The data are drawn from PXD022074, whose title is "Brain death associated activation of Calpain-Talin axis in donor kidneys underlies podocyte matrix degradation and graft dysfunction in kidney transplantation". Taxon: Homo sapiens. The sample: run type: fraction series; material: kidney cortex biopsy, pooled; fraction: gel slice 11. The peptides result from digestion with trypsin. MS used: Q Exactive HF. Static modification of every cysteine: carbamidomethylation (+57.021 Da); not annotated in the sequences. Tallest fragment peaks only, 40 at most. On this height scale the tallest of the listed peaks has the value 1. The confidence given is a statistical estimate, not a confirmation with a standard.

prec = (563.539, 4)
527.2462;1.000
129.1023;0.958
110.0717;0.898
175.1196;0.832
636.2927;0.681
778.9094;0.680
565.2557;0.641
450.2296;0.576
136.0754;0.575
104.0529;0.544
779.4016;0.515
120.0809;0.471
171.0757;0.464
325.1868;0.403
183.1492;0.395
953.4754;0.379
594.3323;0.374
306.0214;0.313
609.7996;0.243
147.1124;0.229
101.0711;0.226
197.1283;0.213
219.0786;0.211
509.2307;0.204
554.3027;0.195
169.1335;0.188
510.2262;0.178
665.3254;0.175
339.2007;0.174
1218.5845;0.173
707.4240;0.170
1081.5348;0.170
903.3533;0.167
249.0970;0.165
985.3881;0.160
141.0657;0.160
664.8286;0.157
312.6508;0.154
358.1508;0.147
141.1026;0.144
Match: [+26.0157]-LGQSDPAPLQHQMDIYQKR
Conf.: fairly high, 85%
Lower-ranked matches: other, very low, 15%
Mods: an acetaldehyde adduct on the N-terminus
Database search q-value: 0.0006
Organism: Homo sapiens
Observed mass: 2250.127 Da
Stretches of unproven order: L1-G2, S4-D5, P6-A7, P8-Q10, M13-D14, Y16-K18
Peak labels: y1+ at 175.1196; y4+ at 594.3323; y5+ at 707.4240; y7+ at 953.4754; y8+ at 1081.5348; y9+ at 1218.5845; y9++ at 609.7996; y12++ at 778.9094; b2+ at 197.1283; b3+ at 325.1868; b5+ at 527.2462; y10-H2O++ at 664.8286; y10-NH3++ at 665.3254; b5-H2O+ at 509.2307; b5-NH3+ at 510.2262; a2+ at 169.1335; internal PLQ at 339.2007; immonium Q at 101.0711; immonium M at 104.0529; immonium H at 110.0717; immonium Y at 136.0754